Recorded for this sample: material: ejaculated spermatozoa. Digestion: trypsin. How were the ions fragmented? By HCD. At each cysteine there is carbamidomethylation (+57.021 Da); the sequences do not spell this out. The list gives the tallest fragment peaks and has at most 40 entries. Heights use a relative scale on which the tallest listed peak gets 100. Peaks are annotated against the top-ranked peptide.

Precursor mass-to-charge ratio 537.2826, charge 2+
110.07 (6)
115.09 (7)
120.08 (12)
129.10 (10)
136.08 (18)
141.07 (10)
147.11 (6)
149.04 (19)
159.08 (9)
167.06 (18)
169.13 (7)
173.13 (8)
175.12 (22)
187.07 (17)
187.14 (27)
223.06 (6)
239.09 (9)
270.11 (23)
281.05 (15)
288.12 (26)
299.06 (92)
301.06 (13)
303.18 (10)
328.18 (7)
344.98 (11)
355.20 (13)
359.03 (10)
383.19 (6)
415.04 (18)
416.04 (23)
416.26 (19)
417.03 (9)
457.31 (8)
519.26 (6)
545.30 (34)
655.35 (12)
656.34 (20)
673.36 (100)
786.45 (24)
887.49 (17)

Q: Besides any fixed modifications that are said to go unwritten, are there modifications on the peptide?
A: No, none.

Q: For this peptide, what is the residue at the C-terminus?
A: R (arginine).

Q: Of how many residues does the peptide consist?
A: 9 residues.

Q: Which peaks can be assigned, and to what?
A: y(1) at 175.12; y(2) at 303.18; y(3) at 416.26; y(4) at 545.30; y(5) at 673.36; y(6) at 786.45; y(7) at 887.49; b(2) at 187.07; b(3) at 288.12; y(5)-H2O at 655.35; y(5)-NH3 at 656.34; y(5)-H2O(2+) at 328.18; b(3)-H2O at 270.11; b(4)-H2O at 383.19; a(2) at 159.08

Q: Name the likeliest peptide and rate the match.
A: ADTIQELQR
P(correct): 99%